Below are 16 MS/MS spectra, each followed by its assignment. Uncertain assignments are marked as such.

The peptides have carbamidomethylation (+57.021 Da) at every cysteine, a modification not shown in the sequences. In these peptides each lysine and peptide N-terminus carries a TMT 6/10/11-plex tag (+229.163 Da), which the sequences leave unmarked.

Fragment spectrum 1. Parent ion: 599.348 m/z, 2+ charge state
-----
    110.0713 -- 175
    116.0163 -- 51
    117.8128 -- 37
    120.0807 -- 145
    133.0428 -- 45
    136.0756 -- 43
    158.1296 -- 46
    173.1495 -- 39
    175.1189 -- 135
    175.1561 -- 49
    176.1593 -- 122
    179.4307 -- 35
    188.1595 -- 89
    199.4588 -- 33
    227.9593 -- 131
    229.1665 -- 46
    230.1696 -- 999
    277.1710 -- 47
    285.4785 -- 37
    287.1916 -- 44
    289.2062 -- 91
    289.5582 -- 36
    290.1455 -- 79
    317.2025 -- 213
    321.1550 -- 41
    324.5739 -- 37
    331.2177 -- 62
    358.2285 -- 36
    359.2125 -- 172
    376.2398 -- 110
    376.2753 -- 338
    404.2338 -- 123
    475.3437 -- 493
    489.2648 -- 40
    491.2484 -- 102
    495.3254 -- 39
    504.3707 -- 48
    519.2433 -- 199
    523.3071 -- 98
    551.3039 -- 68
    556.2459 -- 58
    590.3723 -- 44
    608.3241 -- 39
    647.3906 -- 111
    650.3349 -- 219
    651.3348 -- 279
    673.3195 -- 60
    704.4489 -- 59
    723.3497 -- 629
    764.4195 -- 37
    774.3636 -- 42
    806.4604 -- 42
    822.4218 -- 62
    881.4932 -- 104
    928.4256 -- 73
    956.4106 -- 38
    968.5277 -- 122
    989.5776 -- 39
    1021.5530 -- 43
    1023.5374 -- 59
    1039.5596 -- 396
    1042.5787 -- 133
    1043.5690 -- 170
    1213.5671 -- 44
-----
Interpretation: SSFGDVK 99%
Peaks accounted for: y1 = 376.2753 | y2 = 475.3437 | y3 = 590.3723 | y4 = 647.3906 | y6 = 881.4932 | b1 = 317.2025 | b2 = 404.2338 | b3 = 551.3039 | b4 = 608.3241 | b5 = 723.3497 | b6 = 822.4218 | a1 = 289.2062 | a2 = 376.2398 | a3 = 523.3071 | imm F = 120.0807 | intact tag = 230.1696

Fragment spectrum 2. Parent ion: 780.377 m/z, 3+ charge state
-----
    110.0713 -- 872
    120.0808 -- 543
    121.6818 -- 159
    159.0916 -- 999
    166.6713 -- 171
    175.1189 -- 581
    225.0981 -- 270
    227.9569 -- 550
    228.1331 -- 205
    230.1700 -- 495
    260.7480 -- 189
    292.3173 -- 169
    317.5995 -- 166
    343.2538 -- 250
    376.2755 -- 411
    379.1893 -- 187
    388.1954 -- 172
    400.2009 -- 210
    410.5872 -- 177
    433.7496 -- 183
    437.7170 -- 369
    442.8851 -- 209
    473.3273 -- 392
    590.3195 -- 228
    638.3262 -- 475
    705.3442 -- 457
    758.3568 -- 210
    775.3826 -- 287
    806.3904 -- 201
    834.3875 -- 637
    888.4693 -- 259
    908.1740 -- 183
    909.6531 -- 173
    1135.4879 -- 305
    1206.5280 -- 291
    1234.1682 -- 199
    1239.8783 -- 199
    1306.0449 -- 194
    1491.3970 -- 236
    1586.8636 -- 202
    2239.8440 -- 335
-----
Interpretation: TMQDEWDALMIHSFTQR selected as M+1 99%
Peaks accounted for: y1 = 175.1189 | y5 = 638.3262 | y6 = 775.3826 | y6^2+ = 388.1954 | y7 = 888.4693 | b3 = 590.3195 | b4 = 705.3442 | b5 = 834.3875 | b7 = 1135.4879 | b8 = 1206.5280 | y6-NH3 = 758.3568 | y6-H2O^2+ = 379.1893 | a5 = 806.3904 | int(HS) = 225.0981 | imm H = 110.0713 | imm F = 120.0808 | imm W = 159.0916 | intact tag = 230.1700

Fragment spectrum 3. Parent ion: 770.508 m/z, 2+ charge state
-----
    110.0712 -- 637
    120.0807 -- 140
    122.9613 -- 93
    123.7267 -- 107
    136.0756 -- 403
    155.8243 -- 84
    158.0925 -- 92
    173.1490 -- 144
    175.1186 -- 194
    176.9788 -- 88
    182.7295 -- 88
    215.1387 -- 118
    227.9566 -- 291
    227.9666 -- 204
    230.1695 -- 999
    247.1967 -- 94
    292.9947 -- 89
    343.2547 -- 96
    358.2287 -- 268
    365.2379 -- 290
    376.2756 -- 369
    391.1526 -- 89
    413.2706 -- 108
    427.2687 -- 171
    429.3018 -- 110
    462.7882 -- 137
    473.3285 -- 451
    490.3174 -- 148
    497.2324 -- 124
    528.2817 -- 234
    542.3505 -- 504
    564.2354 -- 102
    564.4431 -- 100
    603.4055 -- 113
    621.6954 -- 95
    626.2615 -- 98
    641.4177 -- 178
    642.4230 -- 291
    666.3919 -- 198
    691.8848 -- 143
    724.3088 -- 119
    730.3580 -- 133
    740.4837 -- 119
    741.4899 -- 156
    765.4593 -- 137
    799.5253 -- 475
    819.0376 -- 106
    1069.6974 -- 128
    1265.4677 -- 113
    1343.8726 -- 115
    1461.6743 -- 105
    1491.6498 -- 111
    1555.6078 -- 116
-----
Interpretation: QLAVVPVLNK selected as M+1 99%
Peaks accounted for: y1 = 376.2756 | y2 = 490.3174 | y3 = 603.4055 | y5 = 799.5253 | b1 = 358.2287 | b3 = 542.3505 | b4 = 641.4177 | b5 = 740.4837 | intact tag = 230.1695 | b4 M+1 = 642.4230 | b5 M+1 = 741.4899

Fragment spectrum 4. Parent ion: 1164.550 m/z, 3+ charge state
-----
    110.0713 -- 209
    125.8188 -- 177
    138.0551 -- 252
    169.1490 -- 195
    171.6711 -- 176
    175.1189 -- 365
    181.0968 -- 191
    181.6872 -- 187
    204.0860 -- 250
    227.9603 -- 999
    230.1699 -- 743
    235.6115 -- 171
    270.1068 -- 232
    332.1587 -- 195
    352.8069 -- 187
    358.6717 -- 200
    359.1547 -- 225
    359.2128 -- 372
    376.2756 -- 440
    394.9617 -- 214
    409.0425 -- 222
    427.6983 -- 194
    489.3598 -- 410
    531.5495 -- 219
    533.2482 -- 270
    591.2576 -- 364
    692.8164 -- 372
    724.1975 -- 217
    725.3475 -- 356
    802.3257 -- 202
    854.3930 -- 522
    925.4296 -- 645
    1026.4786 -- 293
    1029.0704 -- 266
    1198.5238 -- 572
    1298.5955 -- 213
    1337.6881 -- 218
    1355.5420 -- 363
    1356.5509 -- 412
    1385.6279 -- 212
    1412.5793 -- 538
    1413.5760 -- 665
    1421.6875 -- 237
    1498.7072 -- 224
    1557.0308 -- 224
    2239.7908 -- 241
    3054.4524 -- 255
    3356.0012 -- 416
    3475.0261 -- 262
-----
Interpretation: MSYNEATGDVSLLINQIGPGDEGEYTCTAR selected as M+1 90%
Peaks accounted for: y1 = 175.1189 | y12 = 1355.5420 | y13 = 1412.5793 | b4 = 725.3475 | b5 = 854.3930 | b6 = 925.4296 | b7 = 1026.4786 | b9 = 1198.5238 | y5-NH3 = 591.2576 | int(PGD) = 270.1068 | int(EATG) = 359.1547 | intact tag = 230.1699 | y12 M+1 = 1356.5509 | y13 M+1 = 1413.5760

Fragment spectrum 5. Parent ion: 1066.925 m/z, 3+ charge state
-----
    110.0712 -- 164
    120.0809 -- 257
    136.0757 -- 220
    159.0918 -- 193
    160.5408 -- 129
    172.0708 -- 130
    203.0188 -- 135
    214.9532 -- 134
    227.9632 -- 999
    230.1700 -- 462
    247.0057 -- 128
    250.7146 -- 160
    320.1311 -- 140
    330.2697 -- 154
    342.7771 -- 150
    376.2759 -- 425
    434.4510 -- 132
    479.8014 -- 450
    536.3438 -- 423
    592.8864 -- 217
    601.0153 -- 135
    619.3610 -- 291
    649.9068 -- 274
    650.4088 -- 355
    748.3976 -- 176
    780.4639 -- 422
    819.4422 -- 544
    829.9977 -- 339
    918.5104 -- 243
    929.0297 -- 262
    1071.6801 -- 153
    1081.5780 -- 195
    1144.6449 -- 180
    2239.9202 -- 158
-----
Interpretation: EKLELINFNVDTELYVAEQDK selected as M+1 99%
Peaks accounted for: y1 = 376.2759 | y3 = 619.3610 | y4 = 748.3976 | y5 = 819.4422 | y6 = 918.5104 | y7 = 1081.5780 | b4^2+ = 479.8014 | b5 = 1071.6801 | b5^2+ = 536.3438 | b6^2+ = 592.8864 | b7^2+ = 649.9068 | b9^2+ = 780.4639 | b10^2+ = 829.9977 | b12-H2O^2+ = 929.0297 | imm F = 120.0809 | imm Y = 136.0757 | intact tag = 230.1700 | b7^2+ M+1 = 650.4088

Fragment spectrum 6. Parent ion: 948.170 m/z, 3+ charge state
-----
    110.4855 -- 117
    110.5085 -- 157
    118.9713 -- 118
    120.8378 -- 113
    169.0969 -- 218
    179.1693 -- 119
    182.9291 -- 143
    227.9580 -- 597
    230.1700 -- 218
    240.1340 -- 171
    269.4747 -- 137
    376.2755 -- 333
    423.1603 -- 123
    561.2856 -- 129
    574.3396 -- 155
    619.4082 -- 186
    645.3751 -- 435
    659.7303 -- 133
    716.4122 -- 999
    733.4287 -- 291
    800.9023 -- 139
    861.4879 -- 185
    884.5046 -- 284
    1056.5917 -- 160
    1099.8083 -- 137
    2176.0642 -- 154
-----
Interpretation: TATAAAPAATPAPSNGSQSVQDLEK selected as M+1 60%; else TATAAAPAATPAPSN[Deamidated]GSQSVQDLEK 30%
Deamidation and a 13C precursor both add about 1 Da.
Peaks accounted for for the first candidate: y1 = 376.2755 | y4 = 733.4287 | y5 = 861.4879 | b4 = 574.3396 | b5 = 645.3751 | b6 = 716.4122 | b8 = 884.5046 | b10 = 1056.5917 | y13-NH3^2+ = 800.9023 | int(AP) = 169.0969 | int(AAP) = 240.1340 | intact tag = 230.1700

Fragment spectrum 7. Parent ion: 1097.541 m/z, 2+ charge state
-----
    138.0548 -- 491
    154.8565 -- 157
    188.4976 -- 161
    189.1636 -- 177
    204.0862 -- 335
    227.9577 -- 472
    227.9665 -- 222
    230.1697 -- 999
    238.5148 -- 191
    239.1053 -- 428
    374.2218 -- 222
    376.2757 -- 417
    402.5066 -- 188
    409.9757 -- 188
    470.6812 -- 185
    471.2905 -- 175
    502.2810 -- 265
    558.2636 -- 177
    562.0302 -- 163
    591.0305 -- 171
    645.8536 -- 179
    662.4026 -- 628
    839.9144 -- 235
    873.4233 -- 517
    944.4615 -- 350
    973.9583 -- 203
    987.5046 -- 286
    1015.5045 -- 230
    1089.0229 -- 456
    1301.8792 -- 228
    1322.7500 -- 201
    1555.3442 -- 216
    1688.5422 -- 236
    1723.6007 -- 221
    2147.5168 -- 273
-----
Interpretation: GSQGQADAASSNNN[Deamidated]GTQK 80%
Peaks accounted for: y1 = 376.2757 | y4 = 662.4026 | b2 = 374.2218 | b3 = 502.2810 | b7 = 873.4233 | b8 = 944.4615 | b9 = 1015.5045 | y7-H2O = 987.5046 | precursor-NH3^2+ = 1089.0229 | intact tag = 230.1697

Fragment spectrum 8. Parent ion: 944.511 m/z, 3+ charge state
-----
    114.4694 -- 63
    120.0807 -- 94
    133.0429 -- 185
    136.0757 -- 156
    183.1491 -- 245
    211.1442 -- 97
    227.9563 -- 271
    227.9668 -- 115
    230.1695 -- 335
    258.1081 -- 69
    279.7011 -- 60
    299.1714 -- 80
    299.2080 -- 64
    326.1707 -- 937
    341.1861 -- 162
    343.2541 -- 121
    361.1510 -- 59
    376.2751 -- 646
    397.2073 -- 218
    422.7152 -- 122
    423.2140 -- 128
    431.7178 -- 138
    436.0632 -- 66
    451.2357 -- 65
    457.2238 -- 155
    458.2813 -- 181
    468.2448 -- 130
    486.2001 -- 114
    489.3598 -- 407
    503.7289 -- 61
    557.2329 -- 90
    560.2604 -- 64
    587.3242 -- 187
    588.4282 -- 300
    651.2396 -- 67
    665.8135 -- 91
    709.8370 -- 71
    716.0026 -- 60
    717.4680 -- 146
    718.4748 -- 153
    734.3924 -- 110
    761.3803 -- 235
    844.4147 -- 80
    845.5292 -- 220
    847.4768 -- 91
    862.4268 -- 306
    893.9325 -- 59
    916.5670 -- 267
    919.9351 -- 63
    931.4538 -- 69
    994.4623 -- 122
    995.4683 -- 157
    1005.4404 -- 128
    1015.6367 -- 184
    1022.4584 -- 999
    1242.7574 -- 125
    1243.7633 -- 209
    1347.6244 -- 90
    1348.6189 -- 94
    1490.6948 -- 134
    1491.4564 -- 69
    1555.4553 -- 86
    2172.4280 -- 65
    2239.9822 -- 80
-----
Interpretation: ICSGNTCPLDAAVGGIVAQEVLK selected as M+1 99%
Peaks accounted for: y1 = 376.2751 | y2 = 489.3598 | y3 = 588.4282 | y4 = 717.4680 | y5 = 845.5292 | y6 = 916.5670 | y7 = 1015.6367 | y10 = 1242.7574 | b1 = 343.2541 | b5 = 761.3803 | b6 = 862.4268 | b7 = 1022.4584 | b10 = 1347.6244 | b6-H2O = 844.4147 | b7-NH3 = 1005.4404 | a7 = 994.4623 | int(DAA) = 258.1081 | int(VAQ) = 299.1714 | int(PLD) = 326.1707 | int(PLDA) = 397.2073 | int(PLDAA) = 468.2448 | int(CPLD) = 486.2001 | imm C(cam) = 133.0429 | intact tag = 230.1695 | y4 M+1 = 718.4748 | a7 M+1 = 995.4683 | y10 M+1 = 1243.7633 | b10 M+1 = 1348.6189

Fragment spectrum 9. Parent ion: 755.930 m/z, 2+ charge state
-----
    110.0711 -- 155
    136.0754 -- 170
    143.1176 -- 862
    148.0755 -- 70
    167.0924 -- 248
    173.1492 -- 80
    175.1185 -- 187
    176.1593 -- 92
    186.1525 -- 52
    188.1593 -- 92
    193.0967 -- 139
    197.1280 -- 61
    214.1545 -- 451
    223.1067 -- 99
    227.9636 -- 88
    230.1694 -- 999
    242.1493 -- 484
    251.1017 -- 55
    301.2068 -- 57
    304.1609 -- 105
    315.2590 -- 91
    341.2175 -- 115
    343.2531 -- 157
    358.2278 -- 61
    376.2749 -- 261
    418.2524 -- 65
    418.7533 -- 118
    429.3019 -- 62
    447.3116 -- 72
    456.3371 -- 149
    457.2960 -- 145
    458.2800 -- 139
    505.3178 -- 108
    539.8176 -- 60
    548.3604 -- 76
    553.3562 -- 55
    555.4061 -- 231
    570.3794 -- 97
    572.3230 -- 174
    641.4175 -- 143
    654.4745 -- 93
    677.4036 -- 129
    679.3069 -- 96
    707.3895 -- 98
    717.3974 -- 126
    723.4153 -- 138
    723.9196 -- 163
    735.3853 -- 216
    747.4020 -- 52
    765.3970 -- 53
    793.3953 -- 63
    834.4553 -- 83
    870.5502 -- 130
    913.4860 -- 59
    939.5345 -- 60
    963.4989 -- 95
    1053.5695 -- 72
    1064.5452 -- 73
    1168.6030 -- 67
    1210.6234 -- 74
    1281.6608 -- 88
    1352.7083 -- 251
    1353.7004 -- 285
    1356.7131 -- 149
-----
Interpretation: LN[Deamidated]NYVETAK 85%; else LNN[Deamidated]YVETAK 15%
Same sequence; the site is what is uncertain.
Peaks accounted for for the first candidate: y1 = 376.2749 | y2 = 447.3116 | y3 = 548.3604 | y4 = 677.4036 | y6 = 939.5345 | y7 = 1053.5695 | y8 = 1168.6030 | b1 = 343.2531 | b2 = 458.2800 | b3 = 572.3230 | b4 = 735.3853 | b5 = 834.4553 | b6 = 963.4989 | b7 = 1064.5452 | y2-H2O = 429.3019 | a1 = 315.2590 | a4 = 707.3895 | imm Y = 136.0754 | intact tag = 230.1694

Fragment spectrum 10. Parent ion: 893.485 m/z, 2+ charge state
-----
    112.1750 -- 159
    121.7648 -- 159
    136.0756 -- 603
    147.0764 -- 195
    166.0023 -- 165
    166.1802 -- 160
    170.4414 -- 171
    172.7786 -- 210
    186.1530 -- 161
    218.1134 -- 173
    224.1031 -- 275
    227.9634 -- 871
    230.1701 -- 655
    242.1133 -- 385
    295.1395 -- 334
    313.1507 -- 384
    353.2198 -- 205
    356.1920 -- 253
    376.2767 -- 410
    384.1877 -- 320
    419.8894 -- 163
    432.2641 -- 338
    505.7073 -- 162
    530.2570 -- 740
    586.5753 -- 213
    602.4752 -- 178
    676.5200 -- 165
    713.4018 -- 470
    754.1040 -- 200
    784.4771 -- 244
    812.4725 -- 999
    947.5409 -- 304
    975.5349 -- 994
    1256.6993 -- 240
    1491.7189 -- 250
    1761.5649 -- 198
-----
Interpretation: TTPPSVYPLAPGSAAQ 90%
Peaks accounted for: y1 = 147.0764 | y2 = 218.1134 | y6 = 530.2570 | b2 = 432.2641 | b5 = 713.4018 | b6 = 812.4725 | b7 = 975.5349 | b10 = 1256.6993 | a6 = 784.4771 | a7 = 947.5409 | int(PGS-H2O) = 224.1031 | int(PGS) = 242.1133 | int(APGS) = 313.1507 | int(PGSAA) = 384.1877 | imm Y = 136.0756 | intact tag = 230.1701

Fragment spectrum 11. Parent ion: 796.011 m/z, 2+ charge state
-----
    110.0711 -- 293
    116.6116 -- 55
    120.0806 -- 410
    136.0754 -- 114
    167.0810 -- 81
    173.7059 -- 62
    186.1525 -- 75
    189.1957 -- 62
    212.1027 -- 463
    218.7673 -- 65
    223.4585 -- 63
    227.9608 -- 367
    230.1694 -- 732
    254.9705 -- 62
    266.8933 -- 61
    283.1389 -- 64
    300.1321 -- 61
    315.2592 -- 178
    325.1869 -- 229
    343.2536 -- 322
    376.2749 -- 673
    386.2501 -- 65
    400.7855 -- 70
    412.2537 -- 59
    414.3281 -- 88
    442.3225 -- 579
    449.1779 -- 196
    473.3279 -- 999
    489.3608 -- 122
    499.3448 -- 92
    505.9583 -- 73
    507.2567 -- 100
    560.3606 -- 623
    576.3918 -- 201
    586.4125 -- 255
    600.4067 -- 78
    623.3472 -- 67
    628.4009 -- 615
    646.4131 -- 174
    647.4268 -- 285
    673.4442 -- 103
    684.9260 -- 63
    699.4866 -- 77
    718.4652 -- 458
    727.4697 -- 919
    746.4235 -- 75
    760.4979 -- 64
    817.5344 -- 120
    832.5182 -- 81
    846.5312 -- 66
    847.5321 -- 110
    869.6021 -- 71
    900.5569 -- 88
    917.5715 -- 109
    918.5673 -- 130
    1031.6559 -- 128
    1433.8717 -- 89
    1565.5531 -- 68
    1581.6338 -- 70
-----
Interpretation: LVGFISAIPSK selected as M+1 90%
Peaks accounted for: y1 = 376.2749 | y3 = 560.3606 | y4 = 673.4442 | b1 = 343.2536 | b2 = 442.3225 | b3 = 499.3448 | b4 = 646.4131 | b6 = 846.5312 | b7 = 917.5715 | b4-H2O = 628.4009 | a1 = 315.2592 | a2 = 414.3281 | imm F = 120.0806 | intact tag = 230.1694 | b6 M+1 = 847.5321 | b7 M+1 = 918.5673

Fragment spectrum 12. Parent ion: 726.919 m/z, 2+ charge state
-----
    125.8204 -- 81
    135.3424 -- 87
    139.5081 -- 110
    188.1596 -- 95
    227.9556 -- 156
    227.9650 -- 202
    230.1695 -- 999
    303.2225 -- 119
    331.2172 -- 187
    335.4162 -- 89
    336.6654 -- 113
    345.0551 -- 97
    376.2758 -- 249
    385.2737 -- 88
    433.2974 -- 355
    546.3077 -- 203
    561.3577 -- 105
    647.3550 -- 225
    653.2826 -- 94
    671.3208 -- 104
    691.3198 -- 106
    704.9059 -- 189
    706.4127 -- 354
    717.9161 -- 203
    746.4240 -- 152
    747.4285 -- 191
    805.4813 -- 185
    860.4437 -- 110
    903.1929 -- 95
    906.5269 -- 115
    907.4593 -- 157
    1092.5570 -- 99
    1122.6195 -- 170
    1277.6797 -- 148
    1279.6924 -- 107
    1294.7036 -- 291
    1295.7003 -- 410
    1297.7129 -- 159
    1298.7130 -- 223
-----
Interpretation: TNTTVCLGK selected as M+1 99%
Peaks accounted for: y1 = 376.2758 | y2 = 433.2974 | y4 = 706.4127 | y5 = 805.4813 | y6 = 906.5269 | b1 = 331.2172 | b3 = 546.3077 | b4 = 647.3550 | b5 = 746.4240 | a1 = 303.2225 | intact tag = 230.1695 | b5 M+1 = 747.4285

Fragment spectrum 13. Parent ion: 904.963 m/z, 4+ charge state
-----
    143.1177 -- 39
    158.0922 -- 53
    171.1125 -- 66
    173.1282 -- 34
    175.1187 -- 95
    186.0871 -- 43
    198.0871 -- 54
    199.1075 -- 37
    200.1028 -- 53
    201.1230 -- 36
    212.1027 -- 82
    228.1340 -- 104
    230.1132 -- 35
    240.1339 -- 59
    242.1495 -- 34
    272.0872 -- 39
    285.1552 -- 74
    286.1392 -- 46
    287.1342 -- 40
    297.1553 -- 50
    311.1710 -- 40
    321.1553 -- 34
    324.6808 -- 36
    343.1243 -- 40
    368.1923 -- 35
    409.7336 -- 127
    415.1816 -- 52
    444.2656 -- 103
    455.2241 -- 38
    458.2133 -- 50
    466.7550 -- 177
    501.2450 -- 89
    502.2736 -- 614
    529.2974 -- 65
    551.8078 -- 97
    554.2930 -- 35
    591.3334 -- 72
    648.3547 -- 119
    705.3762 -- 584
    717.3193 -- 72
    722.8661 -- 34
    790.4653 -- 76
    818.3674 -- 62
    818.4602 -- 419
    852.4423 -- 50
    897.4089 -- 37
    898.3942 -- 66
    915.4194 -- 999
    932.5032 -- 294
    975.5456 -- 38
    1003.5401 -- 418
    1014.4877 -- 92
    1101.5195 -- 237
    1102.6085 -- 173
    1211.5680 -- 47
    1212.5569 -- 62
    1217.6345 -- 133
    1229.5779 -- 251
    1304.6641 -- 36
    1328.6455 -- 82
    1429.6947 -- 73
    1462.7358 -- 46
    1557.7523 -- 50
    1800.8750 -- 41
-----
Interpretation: none found

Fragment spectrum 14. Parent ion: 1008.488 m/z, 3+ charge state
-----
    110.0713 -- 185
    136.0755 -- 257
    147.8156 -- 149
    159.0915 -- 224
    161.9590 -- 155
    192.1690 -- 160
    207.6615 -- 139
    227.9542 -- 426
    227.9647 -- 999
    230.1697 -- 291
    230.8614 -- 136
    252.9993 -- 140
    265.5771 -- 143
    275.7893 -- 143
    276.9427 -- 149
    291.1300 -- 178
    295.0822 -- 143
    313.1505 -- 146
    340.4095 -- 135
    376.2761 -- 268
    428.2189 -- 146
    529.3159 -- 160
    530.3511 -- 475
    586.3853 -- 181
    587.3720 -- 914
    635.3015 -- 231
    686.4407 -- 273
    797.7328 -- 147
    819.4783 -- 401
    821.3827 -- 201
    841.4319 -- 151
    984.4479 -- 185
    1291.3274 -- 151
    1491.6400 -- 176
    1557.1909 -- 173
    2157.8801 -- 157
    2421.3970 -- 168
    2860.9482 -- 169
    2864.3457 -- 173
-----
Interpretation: CGSTWYTNSWGTDQTAQYVGPGK selected as M+1 90%
Peaks accounted for: y1 = 376.2761 | y3 = 530.3511 | y4 = 587.3720 | y5 = 686.4407 | b4 = 635.3015 | b5 = 821.3827 | b6 = 984.4479 | imm Y = 136.0755 | imm W = 159.0915 | intact tag = 230.1697

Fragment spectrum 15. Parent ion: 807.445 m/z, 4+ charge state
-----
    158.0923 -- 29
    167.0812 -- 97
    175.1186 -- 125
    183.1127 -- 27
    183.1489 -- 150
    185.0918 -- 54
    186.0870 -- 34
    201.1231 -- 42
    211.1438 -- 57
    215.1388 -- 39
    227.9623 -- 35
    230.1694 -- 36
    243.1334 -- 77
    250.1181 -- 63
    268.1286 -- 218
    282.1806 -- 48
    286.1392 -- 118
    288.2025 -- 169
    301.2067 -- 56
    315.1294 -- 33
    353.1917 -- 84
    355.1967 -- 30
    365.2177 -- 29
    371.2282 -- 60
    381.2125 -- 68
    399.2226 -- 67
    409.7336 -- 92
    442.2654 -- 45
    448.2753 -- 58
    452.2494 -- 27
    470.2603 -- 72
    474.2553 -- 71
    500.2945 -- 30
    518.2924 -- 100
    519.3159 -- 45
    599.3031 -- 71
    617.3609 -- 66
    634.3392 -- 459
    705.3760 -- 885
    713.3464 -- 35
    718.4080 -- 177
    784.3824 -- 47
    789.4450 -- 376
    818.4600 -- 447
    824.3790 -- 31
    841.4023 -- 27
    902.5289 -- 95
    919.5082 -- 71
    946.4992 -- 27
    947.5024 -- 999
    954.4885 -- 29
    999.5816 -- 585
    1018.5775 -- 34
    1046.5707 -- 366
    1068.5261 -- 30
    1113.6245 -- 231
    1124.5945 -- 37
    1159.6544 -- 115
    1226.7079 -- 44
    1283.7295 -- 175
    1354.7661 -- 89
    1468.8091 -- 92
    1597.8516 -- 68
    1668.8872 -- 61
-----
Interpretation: AFADALEVIPSTLAENAGLNPIATVTELR selected as M+1 99%
Peaks accounted for: y1 = 175.1186 | y2 = 288.2025 | y4 = 518.2924 | y5 = 617.3609 | y6 = 718.4080 | y7 = 789.4450 | y8 = 902.5289 | y9 = 999.5816 | y9^2+ = 500.2945 | y10 = 1113.6245 | y11 = 1226.7079 | y12 = 1283.7295 | y13 = 1354.7661 | y14 = 1468.8091 | y15 = 1597.8516 | y16 = 1668.8872 | b1 = 301.2067 | b2 = 448.2753 | b3 = 519.3159 | b4 = 634.3392 | b5 = 705.3760 | b6 = 818.4600 | b7 = 947.5024 | b8 = 1046.5707 | b9 = 1159.6544 | y1-NH3 = 158.0923 | a7 = 919.5082 | a8 = 1018.5775 | int(PS-H2O) = 167.0812 | int(TV-H2O) = 183.1127 | int(IP-CO) = 183.1489 | int(PS) = 185.0918 | int(NA) = 186.0870 | int(TV) = 201.1231 | int(IP) = 211.1438 | int(TL) = 215.1388 | int(LE) = 243.1334 | int(PST-H2O) = 268.1286 | int(PIA) = 282.1806 | int(PST) = 286.1392 | int(AEN) = 315.1294 | int(IPST) = 399.2226 | int(PSTLA) = 470.2603 | int(PSTLAE) = 599.3031 | intact tag = 230.1694

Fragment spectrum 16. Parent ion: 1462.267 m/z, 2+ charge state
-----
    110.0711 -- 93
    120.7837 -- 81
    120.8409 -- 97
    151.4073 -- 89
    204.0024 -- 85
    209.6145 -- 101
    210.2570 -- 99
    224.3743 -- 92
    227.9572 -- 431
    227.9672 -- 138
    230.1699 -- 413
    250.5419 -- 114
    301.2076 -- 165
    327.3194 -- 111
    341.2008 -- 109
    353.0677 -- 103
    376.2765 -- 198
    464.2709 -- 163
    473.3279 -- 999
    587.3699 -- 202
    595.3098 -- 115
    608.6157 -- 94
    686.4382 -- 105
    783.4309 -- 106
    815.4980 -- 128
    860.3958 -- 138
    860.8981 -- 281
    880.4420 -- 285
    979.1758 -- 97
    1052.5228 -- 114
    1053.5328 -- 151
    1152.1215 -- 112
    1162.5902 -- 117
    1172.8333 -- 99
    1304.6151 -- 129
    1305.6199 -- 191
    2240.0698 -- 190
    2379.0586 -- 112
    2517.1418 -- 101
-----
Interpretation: AYMGIDTAHDLEGDYILQVNPK selected as M+2 90%
Peaks accounted for: y1 = 376.2765 | y2 = 473.3279 | y3 = 587.3699 | y4 = 686.4382 | b1 = 301.2076 | b2 = 464.2709 | b3 = 595.3098 | b6 = 880.4420 | b8 = 1052.5228 | b10 = 1304.6151 | imm H = 110.0711 | intact tag = 230.1699 | b8 M+1 = 1053.5328 | b10 M+1 = 1305.6199

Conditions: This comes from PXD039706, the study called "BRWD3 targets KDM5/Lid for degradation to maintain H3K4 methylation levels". The analysed material came from Drosophila melanogaster. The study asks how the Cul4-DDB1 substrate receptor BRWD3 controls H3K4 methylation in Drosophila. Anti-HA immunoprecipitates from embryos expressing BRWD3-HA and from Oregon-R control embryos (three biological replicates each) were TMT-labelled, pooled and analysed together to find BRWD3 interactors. 18-24 h embryos lysed in NP40 buffer; anti-HA magnetic bead IP; methanol/chloroform precipitation, trypsin digestion, TMT10plex labelling, pooled; MudPIT (C18/SCX) nanoLC-MS/MS with data-dependent HCD on Orbitrap. Experimental condition: material: embryos; time: 18-24 h after egg laying; extract: anti-HA immunoprecipitation; mixed conditions: BRWD3-HA IP and Oregon-R control IP, 3 replicates each. The protein sample was treated with trypsin for digestion. Instrument used: Orbitrap Fusion. Fragmentation used: HCD.